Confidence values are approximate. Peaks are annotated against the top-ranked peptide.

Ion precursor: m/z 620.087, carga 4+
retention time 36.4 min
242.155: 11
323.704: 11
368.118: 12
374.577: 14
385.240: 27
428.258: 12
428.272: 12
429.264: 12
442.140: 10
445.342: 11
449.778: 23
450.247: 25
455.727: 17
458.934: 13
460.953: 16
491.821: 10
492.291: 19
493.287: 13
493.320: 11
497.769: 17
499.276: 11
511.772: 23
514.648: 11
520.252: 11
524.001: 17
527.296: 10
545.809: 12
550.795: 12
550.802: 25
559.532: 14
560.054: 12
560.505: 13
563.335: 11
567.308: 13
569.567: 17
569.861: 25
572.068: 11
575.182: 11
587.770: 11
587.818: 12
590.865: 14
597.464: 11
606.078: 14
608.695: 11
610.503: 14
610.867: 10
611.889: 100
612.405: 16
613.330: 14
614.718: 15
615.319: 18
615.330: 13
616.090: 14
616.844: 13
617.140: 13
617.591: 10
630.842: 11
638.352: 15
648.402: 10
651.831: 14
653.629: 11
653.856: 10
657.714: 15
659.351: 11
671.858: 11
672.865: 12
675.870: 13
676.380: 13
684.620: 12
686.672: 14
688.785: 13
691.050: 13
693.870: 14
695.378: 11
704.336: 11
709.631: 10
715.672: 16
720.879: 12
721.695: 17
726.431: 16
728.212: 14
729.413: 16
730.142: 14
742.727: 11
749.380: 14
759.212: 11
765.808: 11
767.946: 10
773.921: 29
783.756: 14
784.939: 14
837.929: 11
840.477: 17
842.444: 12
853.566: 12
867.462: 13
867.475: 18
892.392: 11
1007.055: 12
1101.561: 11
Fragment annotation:
y5: 726.431
y6 +N: 840.477
y8^2+ +PY: 550.795
y9^2+ +E: 615.319
y10^2+ +L: 671.858
y12^2+ +LL: 784.939
y13^2+ +D: 842.444
y15^3+ +KT: 638.352
y19^3+: 783.756
b10^2+: 511.772
b16-18^2+: 867.462
Match: GAGEHLKTDLLLEPYNKYRFL [strong, 90%]
PTMs: none
Monoisotopic mass: 2476.3114 Da
Explained intensity: 11%
Backbone bonds with an ion: 10 of 20
Taxon: Mus musculus
Neutral mass: 2476.319 Da
Stretches of unproven order: G1-A2, G3-L6, K7-T8, P14-Y15, K17-L21

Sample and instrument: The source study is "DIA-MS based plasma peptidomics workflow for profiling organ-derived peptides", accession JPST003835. Organism of origin: Mus musculus. Digestion: none; peptides measured without protease treatment. The data come from timsTOF HT.